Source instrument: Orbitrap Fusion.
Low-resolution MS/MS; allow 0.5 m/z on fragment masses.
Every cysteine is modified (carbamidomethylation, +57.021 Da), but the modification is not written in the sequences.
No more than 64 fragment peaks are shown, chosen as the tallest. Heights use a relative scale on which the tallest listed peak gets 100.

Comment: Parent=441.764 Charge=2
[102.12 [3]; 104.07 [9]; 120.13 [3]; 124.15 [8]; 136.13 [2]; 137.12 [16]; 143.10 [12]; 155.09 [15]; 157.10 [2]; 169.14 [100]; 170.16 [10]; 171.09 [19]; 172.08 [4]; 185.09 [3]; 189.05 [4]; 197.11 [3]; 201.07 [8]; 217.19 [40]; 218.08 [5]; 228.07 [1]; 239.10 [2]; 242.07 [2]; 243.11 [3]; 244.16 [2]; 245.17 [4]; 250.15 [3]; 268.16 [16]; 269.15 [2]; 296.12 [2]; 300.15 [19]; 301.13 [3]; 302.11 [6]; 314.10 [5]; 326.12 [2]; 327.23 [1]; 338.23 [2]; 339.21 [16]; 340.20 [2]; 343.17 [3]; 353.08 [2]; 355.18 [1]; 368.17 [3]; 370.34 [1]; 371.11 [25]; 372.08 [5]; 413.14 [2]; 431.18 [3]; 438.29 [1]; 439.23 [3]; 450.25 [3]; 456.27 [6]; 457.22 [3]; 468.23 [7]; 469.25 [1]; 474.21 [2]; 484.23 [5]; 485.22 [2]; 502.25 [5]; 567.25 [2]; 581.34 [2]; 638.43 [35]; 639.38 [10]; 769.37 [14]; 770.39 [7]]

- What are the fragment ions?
  217.19 → a2
638.43 → y6
137.12 → y1-H2O
268.16 → y2
339.21 → y3
155.09 → y1
769.37 → y7
639.38 → y6 isotope
104.07 → imm M
468.23 → y4
770.39 → y7 isotope
302.11 → b3
245.17 → b2
450.25 → y4-H2O
250.15 → y2-H2O
581.34 → y5
469.25 → y4 isotope

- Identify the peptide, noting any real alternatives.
  LMGLEALK[Label:13C(6)15N(2)] (almost certain)

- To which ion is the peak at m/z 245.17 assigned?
  The signal at m/z 245.17 corresponds to b2, namely the first 2 residues (LM), charge 1+.